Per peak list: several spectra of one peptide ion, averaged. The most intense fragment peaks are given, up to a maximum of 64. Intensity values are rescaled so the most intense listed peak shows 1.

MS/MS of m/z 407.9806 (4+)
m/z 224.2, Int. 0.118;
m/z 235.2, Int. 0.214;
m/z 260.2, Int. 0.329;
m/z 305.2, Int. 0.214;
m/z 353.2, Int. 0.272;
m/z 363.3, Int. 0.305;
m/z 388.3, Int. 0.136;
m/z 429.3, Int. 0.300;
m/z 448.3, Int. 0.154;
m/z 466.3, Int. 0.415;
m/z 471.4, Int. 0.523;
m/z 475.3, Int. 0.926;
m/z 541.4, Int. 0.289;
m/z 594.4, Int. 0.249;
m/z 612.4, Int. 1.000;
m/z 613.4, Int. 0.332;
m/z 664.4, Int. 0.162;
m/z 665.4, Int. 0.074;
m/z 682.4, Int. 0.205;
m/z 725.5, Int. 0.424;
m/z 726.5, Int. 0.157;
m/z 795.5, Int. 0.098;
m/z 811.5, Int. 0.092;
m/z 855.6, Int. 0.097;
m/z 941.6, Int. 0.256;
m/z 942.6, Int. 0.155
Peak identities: 260.2 -> y2, 363.3 -> y6^2, 388.3 -> y3, 471.4 -> y8^2, 475.3 -> y4, 541.4 -> b5, 594.4 -> y5-18, 612.4 -> y5, 613.4 -> y5 M+1, 725.5 -> y6, 726.5 -> y6 M+1, 941.6 -> y8, 942.6 -> y8 M+1
Proposed peptides: {"KADLIFSEIHSQIK": "99%"}
Intensity explained: 68%
Bonds covered: 7 of 13
Stretches of unproven order: K1-I5, S7-E8, I13-K14

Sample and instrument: The sample originates from Zea mays. Peptide fragmentation: HCD. Fragments were measured at unit resolution, so match them within 0.5 m/z.